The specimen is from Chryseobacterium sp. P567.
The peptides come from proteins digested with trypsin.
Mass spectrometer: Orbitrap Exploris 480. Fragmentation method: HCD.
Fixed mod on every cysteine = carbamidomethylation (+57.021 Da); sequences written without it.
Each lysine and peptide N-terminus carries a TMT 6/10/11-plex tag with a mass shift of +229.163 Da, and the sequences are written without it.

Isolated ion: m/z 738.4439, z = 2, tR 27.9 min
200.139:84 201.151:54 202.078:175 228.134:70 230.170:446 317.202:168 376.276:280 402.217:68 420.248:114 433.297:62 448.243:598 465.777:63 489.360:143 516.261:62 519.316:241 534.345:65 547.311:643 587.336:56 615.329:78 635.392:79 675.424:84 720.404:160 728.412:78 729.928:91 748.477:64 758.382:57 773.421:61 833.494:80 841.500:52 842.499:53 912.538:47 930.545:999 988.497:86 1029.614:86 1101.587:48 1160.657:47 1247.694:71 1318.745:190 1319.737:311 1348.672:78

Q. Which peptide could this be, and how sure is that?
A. GDNVIITTGK, 0.99

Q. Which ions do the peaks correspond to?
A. y_1 376.276; y_2 433.297; y_3 534.345; y_4 635.392; y_5 748.477; b_2 402.217; b_3 516.261; b_4 615.329; b_5 728.412; b_6 841.500; a_4 587.336; p-NH3++ 729.928; cleaved tag 230.170; b_6 isotope 842.499

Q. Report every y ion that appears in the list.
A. y1, y2, y3, y4 and y5.